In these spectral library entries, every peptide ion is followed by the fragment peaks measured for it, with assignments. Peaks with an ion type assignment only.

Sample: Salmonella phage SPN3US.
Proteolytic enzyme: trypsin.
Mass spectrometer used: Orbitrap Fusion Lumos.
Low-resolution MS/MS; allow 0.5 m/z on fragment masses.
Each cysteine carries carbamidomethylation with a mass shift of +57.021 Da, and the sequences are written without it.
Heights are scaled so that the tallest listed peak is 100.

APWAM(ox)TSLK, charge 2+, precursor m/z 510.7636
129.15 17 y_1-H2O
141.11 42 a_2
147.09 18 y_1
159.13 22 W immonium
169.16 26 b_2
243.18 18 y_2-NH3
260.24 4 y_2
347.33 5 y_3
355.20 10 b_3
426.45 9 b_4
448.30 9 y_4
475.33 100 y_8++
502.04 12 prec-H2O++
595.27 12 y_5
666.40 49 y_6
761.44 5 b_7
852.47 55 y_7
853.49 6 y_7 M+1
949.51 5 y_8
Posterior probability: 99%

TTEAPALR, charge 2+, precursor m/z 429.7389
157.17 25 y_1-H2O
175.15 68 y_1 or a_2
185.15 36 b_2-H2O
203.17 33 b_2
228.71 22 y_4++
271.27 5 y_2-NH3
288.33 4 y_2
314.21 18 b_3-H2O
332.25 4 b_3
341.24 9 y_3-H2O
359.21 8 y_3
439.34 15 y_4-NH3
456.32 83 y_4
457.30 3 y_4 M+1
510.39 3 y_5-NH3
527.40 73 y_5
528.38 4 y_5 M+1
638.38 11 y_6-H2O
656.37 100 y_6
657.41 7 y_6 M+1
757.45 11 y_7
Posterior probability: 99%

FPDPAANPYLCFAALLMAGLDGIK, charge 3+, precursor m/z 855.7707
120.03 100 F immonium
136.07 21 Y immonium
147.10 21 y_1
317.17 37 y_3
432.29 20 y_4
527.28 10 y_5-H2O
543.98 32 b_10++
545.33 12 y_5
599.32 12 b_6
602.31 66 y_6
603.39 19 y_6 M+1
673.36 58 y_7
674.41 23 y_7 M+1
697.47 27 b_12++
713.32 36 b_7
714.20 21 b_7 M+1
733.09 57 b_13++
768.67 17 b_14++
804.44 77 y_8
805.48 36 y_8 M+1
917.50 51 y_9
918.52 26 y_9 M+1
973.42 22 b_9
1030.51 18 y_10
1086.50 27 b_10
1087.50 21 b_10 M+1
1101.58 20 y_11
1246.46 27 b_11
1247.61 10 b_11 M+1
Posterior probability: 98%

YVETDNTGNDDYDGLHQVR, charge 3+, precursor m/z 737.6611
110.18 8 H immonium
136.08 38 Y immonium
175.17 12 y_1
235.13 59 a_2
263.23 17 b_2
274.23 7 y_2
355.24 5 y_6++
392.26 7 b_3
402.34 12 y_3
494.37 24 y_8++
539.27 15 y_4
609.34 100 y_10++
709.43 17 y_6
824.51 11 y_7
910.45 6 y_16++
966.11 8 y_17-H2O++
974.95 6 y_17++
987.47 15 y_8
988.55 6 y_8 M+1
1102.69 6 y_9
1199.64 6 y_10-H2O
1200.46 5 y_10-H2O M+1
Posterior probability: 99%

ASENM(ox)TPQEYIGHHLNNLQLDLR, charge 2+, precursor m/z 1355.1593
175.14 21 y_1
270.10 4 b_3-H2O
271.18 5 y_2-NH3
288.17 100 y_2
402.14 6 b_4
403.24 11 y_3
516.34 10 y_4
549.27 4 b_5
644.31 9 y_5
645.32 4 y_5 M+1
650.22 4 b_6
757.40 6 y_6
758.32 3 y_6 M+1
871.53 6 y_7
872.46 3 y_7 M+1
985.46 14 y_8
1030.85 36 y_17++
1098.50 12 y_9
1099.51 10 y_9 M+1
1235.57 14 y_10
Posterior probability: 99%